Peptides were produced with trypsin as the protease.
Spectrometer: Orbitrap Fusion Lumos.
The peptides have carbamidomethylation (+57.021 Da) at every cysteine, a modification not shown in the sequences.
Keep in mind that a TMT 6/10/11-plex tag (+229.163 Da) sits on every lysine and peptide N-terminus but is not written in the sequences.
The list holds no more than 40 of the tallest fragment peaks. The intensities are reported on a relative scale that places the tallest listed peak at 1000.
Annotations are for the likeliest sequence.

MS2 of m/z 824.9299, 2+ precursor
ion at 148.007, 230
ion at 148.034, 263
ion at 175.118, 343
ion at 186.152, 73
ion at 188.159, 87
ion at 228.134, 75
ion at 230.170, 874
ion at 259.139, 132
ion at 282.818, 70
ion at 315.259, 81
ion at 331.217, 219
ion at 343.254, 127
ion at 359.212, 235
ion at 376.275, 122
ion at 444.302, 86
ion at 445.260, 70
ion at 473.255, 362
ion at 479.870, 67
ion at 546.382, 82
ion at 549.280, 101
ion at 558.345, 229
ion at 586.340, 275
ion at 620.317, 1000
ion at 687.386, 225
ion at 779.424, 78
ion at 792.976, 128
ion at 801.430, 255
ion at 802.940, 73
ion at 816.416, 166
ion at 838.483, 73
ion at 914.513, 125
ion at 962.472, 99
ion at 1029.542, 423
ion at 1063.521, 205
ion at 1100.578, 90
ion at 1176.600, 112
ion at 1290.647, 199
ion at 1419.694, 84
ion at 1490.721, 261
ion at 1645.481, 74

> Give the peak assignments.
620.317: y5
230.170: intact tag
1029.542: b7
473.255: b2
175.118: y1
586.340: b3
801.430: b5
359.212: b1
558.345: a3
687.386: b4
331.217: a1
1063.521: y9
1290.647: y11
816.416: parent-NH3(2+)
259.139: y2-NH3
914.513: b6
1176.600: y10
549.280: y4
962.472: y8
1100.578: b8
228.134: internal NI
445.260: a2

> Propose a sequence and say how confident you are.
ENITNLDACITR
ID confidence: almost certain